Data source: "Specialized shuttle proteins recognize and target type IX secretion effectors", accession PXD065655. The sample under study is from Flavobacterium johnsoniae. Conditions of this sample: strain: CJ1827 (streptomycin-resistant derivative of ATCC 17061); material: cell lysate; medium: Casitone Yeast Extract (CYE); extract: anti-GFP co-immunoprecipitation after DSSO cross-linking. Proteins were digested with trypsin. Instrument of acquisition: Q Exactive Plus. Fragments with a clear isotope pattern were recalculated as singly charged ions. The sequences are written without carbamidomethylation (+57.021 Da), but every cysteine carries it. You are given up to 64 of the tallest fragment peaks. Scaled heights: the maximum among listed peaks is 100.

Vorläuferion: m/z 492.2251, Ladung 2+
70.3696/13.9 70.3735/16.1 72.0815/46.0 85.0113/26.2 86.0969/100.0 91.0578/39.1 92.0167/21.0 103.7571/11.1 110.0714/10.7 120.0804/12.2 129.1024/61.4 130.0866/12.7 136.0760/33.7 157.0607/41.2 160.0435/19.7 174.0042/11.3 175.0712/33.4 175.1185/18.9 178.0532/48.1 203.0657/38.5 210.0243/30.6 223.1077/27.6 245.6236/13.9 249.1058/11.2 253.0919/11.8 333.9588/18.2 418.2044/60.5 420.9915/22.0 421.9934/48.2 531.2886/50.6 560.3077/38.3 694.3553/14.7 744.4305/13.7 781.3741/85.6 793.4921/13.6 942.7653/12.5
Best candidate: SDSYINER
Match probability: 99%
Competing matches: none found
Monoisotopic mass: 982.4356 Da | Precursor mass error: +0.1 ppm | Intensity explained: 32% | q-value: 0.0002 | Measured neutral mass: 982.436 Da
Peak labels:
86.0969,imm L/I
418.2044,y3
531.2886,y4
203.0657,b2
136.0760,imm Y
175.0712,a2
175.1185,y1
694.3553,y5